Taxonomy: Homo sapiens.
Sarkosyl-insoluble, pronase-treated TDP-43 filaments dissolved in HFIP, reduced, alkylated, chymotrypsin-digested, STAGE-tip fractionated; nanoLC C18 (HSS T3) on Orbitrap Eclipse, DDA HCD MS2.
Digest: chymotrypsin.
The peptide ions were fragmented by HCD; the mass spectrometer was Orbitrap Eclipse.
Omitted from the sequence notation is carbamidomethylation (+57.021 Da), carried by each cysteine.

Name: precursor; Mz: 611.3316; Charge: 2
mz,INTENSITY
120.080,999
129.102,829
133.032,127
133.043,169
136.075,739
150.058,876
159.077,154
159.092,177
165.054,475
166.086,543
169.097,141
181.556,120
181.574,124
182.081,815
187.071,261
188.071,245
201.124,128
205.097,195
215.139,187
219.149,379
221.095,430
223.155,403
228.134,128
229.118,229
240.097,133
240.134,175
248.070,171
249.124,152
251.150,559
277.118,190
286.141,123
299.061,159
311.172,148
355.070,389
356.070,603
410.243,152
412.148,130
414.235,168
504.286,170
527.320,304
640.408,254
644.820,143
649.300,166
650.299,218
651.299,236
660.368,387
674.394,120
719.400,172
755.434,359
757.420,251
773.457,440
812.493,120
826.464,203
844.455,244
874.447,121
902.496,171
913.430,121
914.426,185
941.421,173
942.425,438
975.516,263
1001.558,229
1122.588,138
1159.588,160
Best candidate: VFKEGVLIDAM (prob. 99%)
PTMs: none
Precursor error: +0.9 ppm
Backbone bonds with an ion: 7 of 10
Protein: Midasin (MDN1, Q9NU22)
Observed mass: 1220.649 Da
Peak annotations: immonium F at 120.08; y1 at 150.06; a2 at 219.15; y2 at 221.10; internal EGV at 286.14; internal KEGV at 414.24; b4 at 504.29; b6 at 660.37; b7-H2O at 755.43; b7 at 773.46; y9 at 975.52; b9 at 1001.56; y10 at 1122.59